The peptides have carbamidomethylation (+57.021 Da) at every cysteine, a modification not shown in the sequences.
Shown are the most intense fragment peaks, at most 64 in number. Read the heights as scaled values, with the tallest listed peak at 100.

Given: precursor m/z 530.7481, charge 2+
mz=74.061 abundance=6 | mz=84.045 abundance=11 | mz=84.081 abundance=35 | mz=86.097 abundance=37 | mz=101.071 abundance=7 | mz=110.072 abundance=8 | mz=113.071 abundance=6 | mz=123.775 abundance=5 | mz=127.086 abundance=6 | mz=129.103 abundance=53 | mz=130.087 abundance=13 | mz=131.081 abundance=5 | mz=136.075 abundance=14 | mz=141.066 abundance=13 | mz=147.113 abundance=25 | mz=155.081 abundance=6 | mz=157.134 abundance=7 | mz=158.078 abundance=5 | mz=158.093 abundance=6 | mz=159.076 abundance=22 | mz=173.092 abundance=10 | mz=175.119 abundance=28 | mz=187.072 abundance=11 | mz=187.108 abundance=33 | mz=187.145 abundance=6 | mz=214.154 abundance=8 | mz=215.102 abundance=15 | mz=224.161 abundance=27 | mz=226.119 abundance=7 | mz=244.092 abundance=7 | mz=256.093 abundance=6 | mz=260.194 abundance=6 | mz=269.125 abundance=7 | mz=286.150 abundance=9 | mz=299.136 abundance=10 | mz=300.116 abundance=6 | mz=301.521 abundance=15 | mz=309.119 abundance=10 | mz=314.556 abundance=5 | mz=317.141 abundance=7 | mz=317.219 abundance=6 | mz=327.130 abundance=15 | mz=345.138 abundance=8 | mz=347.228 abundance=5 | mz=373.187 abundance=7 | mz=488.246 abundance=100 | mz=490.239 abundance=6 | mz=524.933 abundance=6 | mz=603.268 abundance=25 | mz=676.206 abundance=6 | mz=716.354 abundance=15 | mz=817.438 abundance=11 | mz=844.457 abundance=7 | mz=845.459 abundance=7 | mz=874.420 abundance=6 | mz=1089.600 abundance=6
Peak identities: y1 +R 175.119, y4 +PSE 488.246, y5 +D 603.268, y6 +I 716.354, y8 +GT 874.420, b2 +AD 187.072, b3 +G 244.092, b4 +T 345.138, y1-NH3 158.093, y2-H2O 286.150, y3-H2O 373.187, b4-H2O 327.130, a2 159.076, internal DPS 300.116, imm T 74.061, imm E-H2O 84.045, imm L/I 86.097
Candidate: ADGTIDPSER
Estimated confidence: 0.99
PTMs: none; Formula: C42H69N13O19; Calculated mass: 1059.4833 Da; Error: -1.5 ppm; Bond coverage: 6 of 9; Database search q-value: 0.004; Residues the ladder does not order: A1-D2, P7-E9

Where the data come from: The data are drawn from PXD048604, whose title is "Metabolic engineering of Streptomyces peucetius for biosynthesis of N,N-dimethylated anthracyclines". Taxonomy: Streptomyces peucetius subsp. caesius. The proteins were cleaved with trypsin. Mass spectrometer Q Exactive HF, fragmentation HCD.